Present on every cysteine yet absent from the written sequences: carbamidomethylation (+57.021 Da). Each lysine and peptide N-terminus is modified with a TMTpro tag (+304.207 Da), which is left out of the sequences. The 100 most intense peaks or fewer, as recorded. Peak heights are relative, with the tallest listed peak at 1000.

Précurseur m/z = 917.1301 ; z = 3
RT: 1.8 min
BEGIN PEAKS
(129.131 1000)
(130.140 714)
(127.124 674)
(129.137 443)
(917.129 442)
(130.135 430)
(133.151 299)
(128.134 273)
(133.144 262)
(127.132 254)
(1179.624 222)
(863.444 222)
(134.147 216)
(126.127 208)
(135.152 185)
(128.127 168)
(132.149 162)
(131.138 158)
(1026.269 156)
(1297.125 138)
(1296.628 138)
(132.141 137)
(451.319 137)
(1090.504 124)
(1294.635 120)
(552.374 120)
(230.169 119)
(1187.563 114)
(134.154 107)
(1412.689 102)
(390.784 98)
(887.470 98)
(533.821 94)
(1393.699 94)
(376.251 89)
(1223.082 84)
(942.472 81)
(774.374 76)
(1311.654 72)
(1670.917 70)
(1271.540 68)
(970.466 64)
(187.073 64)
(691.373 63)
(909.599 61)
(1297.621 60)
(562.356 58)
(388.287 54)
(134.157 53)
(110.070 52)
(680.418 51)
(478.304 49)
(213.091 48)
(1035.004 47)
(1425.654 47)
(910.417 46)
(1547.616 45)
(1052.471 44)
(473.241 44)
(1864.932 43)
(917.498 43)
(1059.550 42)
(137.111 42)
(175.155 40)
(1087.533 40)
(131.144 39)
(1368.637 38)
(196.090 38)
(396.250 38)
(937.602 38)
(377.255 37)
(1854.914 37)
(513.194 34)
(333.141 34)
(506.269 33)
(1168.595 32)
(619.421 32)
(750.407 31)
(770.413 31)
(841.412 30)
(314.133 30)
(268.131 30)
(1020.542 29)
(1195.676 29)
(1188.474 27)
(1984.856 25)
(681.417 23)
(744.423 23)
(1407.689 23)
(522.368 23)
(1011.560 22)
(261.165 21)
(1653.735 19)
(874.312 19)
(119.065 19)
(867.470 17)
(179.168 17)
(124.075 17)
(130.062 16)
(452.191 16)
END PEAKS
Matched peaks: reporter ion 126.127 | reporter ion 127.124 | reporter ion 127.132 | reporter ion 128.127 | reporter ion 128.134 | reporter ion 129.131 | reporter ion 129.137 | reporter ion 130.135 | reporter ion 130.140 | reporter ion 131.138 | reporter ion 131.144 | reporter ion 132.141 | reporter ion 132.149 | reporter ion 133.144 | reporter ion 133.151 | reporter ion 134.147 | reporter ion 134.154 | reporter ion 134.157 | reporter ion 135.152 | b_1 376.251 | b_1 M+1 377.255 | y_1 451.319 | b_4++ 533.821 | y_2 552.374 | b_7++ 691.373 | y_5 867.470 | a_3 909.599 | p+++ 917.129 | b_3 937.602 | b_13++ 970.466 | b_14++ 1035.004 | b_15-H2O++ 1090.504 | y_16++ 1187.563 | b_5 1195.676 | y_10 1368.637 | y_11 1425.654
Suggested sequence: AKEEEEGGEGEEGEETK
Certainty: high, 99%
PTMs: only the fixed ones; Elemental formula: C96[13C]21H188N22[15N]6O46; Calculated mass: 2748.3759 Da; Intensity explained: 67%; Protein match: Neurofilament light polypeptide (NEFL, P07196); Neutral mass: 2748.368 Da; Residues whose order the peaks leave open: K2-E3, G8-E12

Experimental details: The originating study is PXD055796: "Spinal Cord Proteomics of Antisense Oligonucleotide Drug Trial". In terms of species, the sample is from Homo sapiens. The sample: run type: fraction series; material: spinal cord tissue; extract: high-pH reversed-phase peptide fraction; fraction: 23. The sample was digested using trypsin. Acquisition details: instrument Orbitrap Astral, fragmentation HCD.